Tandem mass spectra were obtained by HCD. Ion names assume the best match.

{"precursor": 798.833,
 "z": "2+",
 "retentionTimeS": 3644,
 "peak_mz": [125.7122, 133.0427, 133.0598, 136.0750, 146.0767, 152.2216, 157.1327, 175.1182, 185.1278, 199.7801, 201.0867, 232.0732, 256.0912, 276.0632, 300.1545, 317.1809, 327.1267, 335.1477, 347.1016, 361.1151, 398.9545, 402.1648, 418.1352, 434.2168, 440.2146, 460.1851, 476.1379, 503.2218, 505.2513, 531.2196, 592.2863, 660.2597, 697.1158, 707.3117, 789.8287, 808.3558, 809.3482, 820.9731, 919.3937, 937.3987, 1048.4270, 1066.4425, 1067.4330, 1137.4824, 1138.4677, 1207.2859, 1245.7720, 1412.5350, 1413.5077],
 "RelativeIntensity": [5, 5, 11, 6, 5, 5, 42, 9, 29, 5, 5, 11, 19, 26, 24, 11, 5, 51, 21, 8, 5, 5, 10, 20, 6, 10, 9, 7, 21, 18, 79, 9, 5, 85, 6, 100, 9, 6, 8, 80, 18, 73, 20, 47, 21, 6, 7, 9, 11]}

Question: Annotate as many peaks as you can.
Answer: 175.1182 (y1), 335.1477 (y2), 434.2168 (y3), 505.2513 (y4), 592.2863 (y5), 707.3117 (y6), 808.3558 (y7), 937.3987 (y8), 1066.4425 (y9), 1137.4824 (y10), 1412.5350 (y12), 185.1278 (b2), 300.1545 (b3), 460.1851 (b4), 531.2196 (b5), 660.2597 (b6), 919.3937 (y8-H2O), 1048.4270 (y9-H2O), 157.1327 (a2), 789.8287 (precursor-H2O++), 201.0867 (internal AE), 232.0732 (internal C[Carbamidomethyl]A), 276.0632 (internal DC[Carbamidomethyl]), 347.1016 (internal DC[Carbamidomethyl]A), 361.1151 (internal C[Carbamidomethyl]AE), 133.0427 (immonium C(cam))

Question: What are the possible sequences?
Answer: ALDC[Carbamidomethyl]AEETN[Deamidated]SAVC[Carbamidomethyl]R
Estimated probability: 99%

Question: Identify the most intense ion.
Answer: The identity of the m/z 808.3558 peak is y7: the last 7 residues (TNSAVCR), charge 1+.

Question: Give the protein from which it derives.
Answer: Sulfhydryl oxidase 1 (QSOX1, O00391), residues 98 to 111.